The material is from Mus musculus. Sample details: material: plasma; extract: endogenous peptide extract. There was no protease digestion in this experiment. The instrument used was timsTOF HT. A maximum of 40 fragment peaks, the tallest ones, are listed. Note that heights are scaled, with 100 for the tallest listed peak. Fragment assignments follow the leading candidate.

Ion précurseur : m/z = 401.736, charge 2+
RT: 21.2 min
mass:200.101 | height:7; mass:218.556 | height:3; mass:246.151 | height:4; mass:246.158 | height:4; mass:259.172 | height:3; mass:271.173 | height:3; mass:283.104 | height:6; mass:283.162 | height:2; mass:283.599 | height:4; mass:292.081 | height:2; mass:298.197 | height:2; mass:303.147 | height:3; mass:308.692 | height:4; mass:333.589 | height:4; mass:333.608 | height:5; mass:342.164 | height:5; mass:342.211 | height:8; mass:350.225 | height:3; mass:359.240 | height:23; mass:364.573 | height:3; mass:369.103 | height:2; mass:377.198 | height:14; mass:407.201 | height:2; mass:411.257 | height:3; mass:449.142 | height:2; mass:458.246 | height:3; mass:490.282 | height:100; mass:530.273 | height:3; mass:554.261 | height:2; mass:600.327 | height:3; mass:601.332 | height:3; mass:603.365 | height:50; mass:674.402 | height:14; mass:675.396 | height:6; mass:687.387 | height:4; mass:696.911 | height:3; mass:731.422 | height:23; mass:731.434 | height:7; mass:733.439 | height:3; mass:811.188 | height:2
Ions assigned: 200.101 b3 | 271.173 y2-NH3 | 342.211 y3-NH3 | 359.240 y3 | 490.282 y4 | 603.365 y5 | 674.402 y6 | 731.422 y7
Candidate: AGAIMARI (confident)
Theoretical neutral mass: 801.4531 Da; Intensity explained: 66%; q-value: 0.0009; Taxon: Mus musculus; Neutral mass: 801.457 Da; Stretches of unproven order: A6-I8